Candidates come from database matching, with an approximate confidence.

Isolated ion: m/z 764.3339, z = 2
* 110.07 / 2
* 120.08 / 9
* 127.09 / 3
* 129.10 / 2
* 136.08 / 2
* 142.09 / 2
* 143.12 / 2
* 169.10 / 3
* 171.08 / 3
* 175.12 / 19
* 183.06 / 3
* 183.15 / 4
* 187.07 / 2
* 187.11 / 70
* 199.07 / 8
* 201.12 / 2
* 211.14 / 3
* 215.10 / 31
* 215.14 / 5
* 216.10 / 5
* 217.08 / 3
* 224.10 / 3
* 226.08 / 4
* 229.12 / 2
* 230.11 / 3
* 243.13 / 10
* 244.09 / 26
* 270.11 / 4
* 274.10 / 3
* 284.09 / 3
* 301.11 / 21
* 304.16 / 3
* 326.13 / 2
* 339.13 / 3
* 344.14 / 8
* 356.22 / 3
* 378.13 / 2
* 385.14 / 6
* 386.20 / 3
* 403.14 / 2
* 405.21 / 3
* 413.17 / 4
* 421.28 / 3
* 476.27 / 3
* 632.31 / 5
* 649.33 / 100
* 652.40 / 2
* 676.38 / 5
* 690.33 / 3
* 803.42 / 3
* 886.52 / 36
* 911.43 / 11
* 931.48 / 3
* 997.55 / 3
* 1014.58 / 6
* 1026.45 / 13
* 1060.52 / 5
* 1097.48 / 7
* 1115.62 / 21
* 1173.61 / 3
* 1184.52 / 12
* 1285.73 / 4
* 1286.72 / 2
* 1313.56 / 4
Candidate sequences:
  DVESADFDPFTER, probability 0.99
Mods: none; Mass error: +0.5 ppm; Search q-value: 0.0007; Order not shown by the fragments: D1-V2, S4-A5, F7-D8, P9-F10
Peak assignments:
120.08  F immonium
175.12  y1
187.11  a2
199.07  internal-ES-H2O
201.12  internal-VE-CO
215.10  b2
217.08  internal-ES
229.12  internal-VE
274.10  internal-SAD
304.16  y2
326.13  b3-H2O
344.14  b3
378.13  internal-DFD
403.14  internal-ESAD
405.21  y3
413.17  b4-H2O
632.31  y5-NH3
649.33  y5
911.43  y7
1026.45  y8
1184.52  y10
1313.56  y11

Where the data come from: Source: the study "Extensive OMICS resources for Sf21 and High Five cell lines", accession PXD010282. Organisms in this study: Spodoptera frugiperda and Trichoplusia ni. Sample details: strain: Sf21; material: cells; extract: tryptic peptides, high pH reversed-phase prefractionated; method: MaxQuant Andromeda peak list, HCD FTMS. The proteins had been digested by trypsin. Peaks come from MaxQuant's processed lists, in which most multiply charged fragments are given as 1+.